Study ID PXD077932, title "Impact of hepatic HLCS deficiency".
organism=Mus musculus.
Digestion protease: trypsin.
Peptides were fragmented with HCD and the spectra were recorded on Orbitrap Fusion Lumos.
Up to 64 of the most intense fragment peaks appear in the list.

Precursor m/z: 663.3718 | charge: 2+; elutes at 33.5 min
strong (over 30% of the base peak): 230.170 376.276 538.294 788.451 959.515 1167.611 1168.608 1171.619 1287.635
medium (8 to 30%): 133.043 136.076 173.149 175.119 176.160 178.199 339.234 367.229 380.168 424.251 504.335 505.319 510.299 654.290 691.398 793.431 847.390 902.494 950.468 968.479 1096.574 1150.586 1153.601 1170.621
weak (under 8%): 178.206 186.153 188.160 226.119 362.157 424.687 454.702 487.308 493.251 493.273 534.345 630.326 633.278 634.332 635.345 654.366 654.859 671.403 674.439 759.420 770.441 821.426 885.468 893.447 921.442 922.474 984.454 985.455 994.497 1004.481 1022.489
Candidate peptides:
#1 [+229.1629]-HGNPWEK[+229.1629], near certain
Modifications: a TMT 6/10/11-plex tag on the N-terminus and a TMT 6/10/11-plex tag on K7 | Chemical formula: C55[13C]8H94N14[15N]2O15 | Mass error: -0.2 ppm | Intensity explained: 55% | Bond coverage: 6 of 6 | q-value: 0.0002 | From protein: Glycogen phosphorylase, liver form (Pygl, Q9ET01) | Location: 186-192 | Precursor neutral mass: 1324.729 Da
Ions assigned: y1 at 376.276 | y2 at 505.319 | y3 at 691.398 | y4 at 788.451 | y5 at 902.494 | y6 at 959.515 | b1 at 367.229 | b2 at 424.251 | b3 at 538.294 | b4 at 635.345 | b5 at 821.426 | b6 at 950.468 | y2-H2O at 487.308 | y4-H2O at 770.441 | y5-NH3 at 885.468 | a1 at 339.234 | a3 at 510.299 | a5 at 793.431 | a6 at 922.474 | parent-H2O 2+ at 654.366 | parent-NH3 2+ at 654.859 | intact tag at 230.170